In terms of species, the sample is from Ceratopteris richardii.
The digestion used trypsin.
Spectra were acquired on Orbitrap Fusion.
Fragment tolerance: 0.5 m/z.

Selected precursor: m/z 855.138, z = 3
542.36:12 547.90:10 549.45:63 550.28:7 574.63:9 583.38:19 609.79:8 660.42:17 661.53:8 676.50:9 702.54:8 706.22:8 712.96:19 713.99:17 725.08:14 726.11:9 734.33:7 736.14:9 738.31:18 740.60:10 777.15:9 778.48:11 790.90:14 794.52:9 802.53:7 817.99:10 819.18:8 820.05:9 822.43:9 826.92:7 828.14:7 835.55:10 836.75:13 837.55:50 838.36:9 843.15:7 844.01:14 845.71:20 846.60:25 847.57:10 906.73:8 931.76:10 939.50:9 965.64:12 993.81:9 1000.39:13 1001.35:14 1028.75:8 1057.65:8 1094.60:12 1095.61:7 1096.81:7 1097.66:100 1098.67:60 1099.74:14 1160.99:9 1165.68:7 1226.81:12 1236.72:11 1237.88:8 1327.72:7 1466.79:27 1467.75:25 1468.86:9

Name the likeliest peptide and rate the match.
RVATNPVNLEAATEPPINLYRPK (prob. 99%)

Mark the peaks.
542.36 [b5] | 547.90 [b10^2] | 549.45 [y9^2] | 583.38 [b11^2] | 660.42 [b13-H2O^2] | 676.50 [y5] | 712.96 [y19^3] | 725.08 [b14-H2O^2] | 734.33 [b14^2] | 738.31 [b7] | 835.55 [b8-NH3] | 965.64 [b9] | 1001.35 [b19^2] | 1094.60 [b10] | 1095.61 [b10 iso1] | 1097.66 [y9] | 1098.67 [y9 iso1] | 1160.99 [b21^2] | 1165.68 [b11] | 1226.81 [y10] | 1236.72 [b12] | 1237.88 [b12 iso1] | 1327.72 [y11] | 1466.79 [b14] | 1467.75 [b14 iso1]

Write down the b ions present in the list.
b5, b7, b9, b10, b11, b12, b14, b19 and b21.

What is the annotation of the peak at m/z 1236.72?
m/z 1236.72 is identified as b12, representing the first 12 residues (RVATNPVNLEAA), charge 1+.

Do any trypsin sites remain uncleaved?
1 left uncut: after R1.